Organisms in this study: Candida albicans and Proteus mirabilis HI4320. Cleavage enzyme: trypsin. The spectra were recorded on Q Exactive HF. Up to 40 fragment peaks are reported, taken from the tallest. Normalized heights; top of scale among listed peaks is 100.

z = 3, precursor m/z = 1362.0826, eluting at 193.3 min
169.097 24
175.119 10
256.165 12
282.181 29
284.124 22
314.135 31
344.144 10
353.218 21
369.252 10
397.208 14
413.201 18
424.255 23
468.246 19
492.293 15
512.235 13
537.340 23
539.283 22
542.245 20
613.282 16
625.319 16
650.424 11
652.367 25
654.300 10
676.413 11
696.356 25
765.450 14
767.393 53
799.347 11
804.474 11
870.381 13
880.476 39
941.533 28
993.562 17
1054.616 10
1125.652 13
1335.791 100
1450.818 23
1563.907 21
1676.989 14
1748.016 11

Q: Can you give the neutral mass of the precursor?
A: The calculation (m/z − 1.00728) × 3 returns 4083.226 Da.

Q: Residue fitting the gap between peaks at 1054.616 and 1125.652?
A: Delta = 71.036; match: alanine (A) (residue mass 71.037).

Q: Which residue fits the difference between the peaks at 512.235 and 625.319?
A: gap=113.084; residue=leucine or isoleucine (L/I); residue mass=113.084

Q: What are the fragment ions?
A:
| m/z | ion |
|---|---|
| 169.10 | int PA |
| 175.12 | y1 |
| 256.17 | int ALA |
| 282.18 | int PAL |
| 284.12 | int DPA |
| 314.14 | int PTD |
| 344.14 | b3 |
| 353.22 | int PALA |
| 369.25 | int LAAL |
| 397.21 | int IDPA |
| 413.20 | int PTDV |
| 424.26 | int PALAA |
| 492.29 | y4 |
| 512.24 | b5 |
| 537.34 | int PALAAL |
| 542.25 | int PTDVE |
| 613.28 | int PTDVEA |
| 625.32 | b6 |
| 676.41 | y6 |
| 696.36 | b7 |
| 767.39 | b8 |
| 804.47 | y7 |
| 880.48 | b9 |
| 941.53 | y8 |
| 993.56 | b10 |
| 1054.62 | y9 |
| 1125.65 | y10 |
| 1335.79 | y12 |
| 1450.82 | y13 |
| 1563.91 | y14 |
| 1676.99 | y15 |
| 1748.02 | y16 |

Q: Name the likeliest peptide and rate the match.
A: DIDPALAALILTLPTDVEAGEAFAIIDPIAIHQALGFIR
Match confidence: 0.99